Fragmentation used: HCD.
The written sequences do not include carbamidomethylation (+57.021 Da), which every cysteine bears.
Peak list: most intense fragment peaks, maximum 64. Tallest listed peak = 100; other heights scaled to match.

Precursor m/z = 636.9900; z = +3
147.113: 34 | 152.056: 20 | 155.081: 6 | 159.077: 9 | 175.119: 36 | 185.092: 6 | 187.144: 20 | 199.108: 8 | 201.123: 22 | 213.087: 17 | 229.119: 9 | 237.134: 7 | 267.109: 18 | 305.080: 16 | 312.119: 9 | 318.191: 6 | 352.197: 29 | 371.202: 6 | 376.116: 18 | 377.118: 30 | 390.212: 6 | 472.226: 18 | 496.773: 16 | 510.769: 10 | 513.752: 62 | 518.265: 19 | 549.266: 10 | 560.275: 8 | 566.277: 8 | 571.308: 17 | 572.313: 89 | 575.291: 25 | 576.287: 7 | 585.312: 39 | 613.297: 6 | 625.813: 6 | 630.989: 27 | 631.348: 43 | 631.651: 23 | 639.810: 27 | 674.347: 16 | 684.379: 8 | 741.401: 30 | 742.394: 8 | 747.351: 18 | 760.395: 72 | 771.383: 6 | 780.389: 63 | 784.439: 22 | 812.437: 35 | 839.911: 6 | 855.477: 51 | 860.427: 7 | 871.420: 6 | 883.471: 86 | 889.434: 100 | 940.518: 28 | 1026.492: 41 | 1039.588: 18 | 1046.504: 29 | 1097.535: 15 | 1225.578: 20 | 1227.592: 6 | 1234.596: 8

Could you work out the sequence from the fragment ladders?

The precursor has m/z 636.9900 and charge 3+, which gives a neutral mass of 1907.948 Da.

y series, C-terminal end first, starting from the mass of water plus a proton (19.018):
y1 175.119: +156.101 = R
y3 390.212: +215.093 = possibly N + T, or Q + S (order not shown)
y4 518.265: +128.053 = Q
y5 631.348: +113.083 = L/I
y6 760.395: +129.047 = E
y7 889.434: +129.039 = E
y8 1026.492: +137.058 = H
y9 1097.535: +71.043 = A
y 1225.578: +128.043 = possibly Q, or A + G (order not shown)
Difference between MH+ and the last y ion: 683.38 = a gap (residues unknown)

From a start of one proton (1.007), the b ions read from the N-terminal end:
b 472.226: +471.219 = a gap (residues unknown)
b 585.312: +113.086 = L/I
b 684.379: +99.067 = V
b 741.401: +57.022 = G
b 812.437: +71.036 = A
b 883.471: +71.034 = A

Partial sequence: [471.219 Da]LVGAAHEELQ[215.093 Da]R. Any L could be I.

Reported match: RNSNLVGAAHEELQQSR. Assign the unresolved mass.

RNSN weighs 471.219, for the gap of 471.219.
QS weighs 215.091, for the gap of 215.093.
The whole peptide comes to 1907.956 Da, against 1907.948 measured.

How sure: very strong, 99%
Fragment ions:
175.119 y1
390.212 y3
518.265 y4
631.348 y5
760.395 y6
889.434 y7
1026.492 y8
513.752 y8²⁺
1097.535 y9
549.266 y9²⁺
1225.578 y11
613.297 y11²⁺
472.226 b4
585.312 b5
684.379 b6
741.401 b7
371.202 b7²⁺
812.437 b8
883.471 b9
510.769 b10²⁺
575.291 b11²⁺
639.810 b12²⁺
742.394 y6-H2O
871.420 y7-H2O
566.277 b11-H2O²⁺
784.439 a8
855.477 a9
630.989 precursor-H2O³⁺
267.109 HE internal